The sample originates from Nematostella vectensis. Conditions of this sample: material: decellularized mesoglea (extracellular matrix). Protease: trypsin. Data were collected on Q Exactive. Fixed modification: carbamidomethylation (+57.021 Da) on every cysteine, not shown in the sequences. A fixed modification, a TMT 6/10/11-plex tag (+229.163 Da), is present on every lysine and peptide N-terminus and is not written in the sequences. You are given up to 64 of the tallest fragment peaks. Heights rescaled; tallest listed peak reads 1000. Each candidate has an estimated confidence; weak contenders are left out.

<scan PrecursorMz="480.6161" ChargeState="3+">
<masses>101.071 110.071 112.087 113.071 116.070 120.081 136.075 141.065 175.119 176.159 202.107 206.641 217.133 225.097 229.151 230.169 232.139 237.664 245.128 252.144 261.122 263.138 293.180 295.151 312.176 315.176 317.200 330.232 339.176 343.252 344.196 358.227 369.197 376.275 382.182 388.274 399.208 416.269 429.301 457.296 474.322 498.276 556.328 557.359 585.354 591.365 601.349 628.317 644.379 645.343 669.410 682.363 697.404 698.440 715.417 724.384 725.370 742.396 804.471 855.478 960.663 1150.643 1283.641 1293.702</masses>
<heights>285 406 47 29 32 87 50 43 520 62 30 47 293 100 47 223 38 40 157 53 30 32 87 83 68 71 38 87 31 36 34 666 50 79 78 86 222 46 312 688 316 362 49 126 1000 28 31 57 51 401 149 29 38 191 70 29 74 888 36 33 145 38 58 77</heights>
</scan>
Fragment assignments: 175.119 [y1], 312.176 [y2], 399.208 [y3], 498.276 [y4], 645.343 [y5], 742.396 [y6], 855.478 [y7], 358.227 [b1], 457.296 [b2], 585.354 [b3], 698.440 [b4], 295.151 [y2-NH3], 382.182 [y3-NH3], 628.317 [y5-NH3], 724.384 [y6-H2O], 725.370 [y6-NH3], 330.232 [a1], 429.301 [a2], 557.359 [a3], 217.133 [int(PF-CO)], 225.097 [int(SH)], 245.128 [int(PF)], 344.196 [int(PFV)], 101.071 [imm Q], 110.071 [imm H], 112.087 [imm R-NH3], 120.081 [imm F], 230.169 [intact tag]
Putative peptide: QVQLPFVSHR (secure)
Modified residues: only the fixed ones | Elemental formula: C63[13C]4H107N18[15N]O16 | Monoisotopic mass: 1438.8248 Da | Explained intensity: 78% | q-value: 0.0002 | Protein match: C3/C5 convertase (NvBf-1, B9X082) | Position in protein: 611-620 | Organism: Nematostella vectensis | Observed mass: 1438.826 Da | Order not fixed by the main ion series: none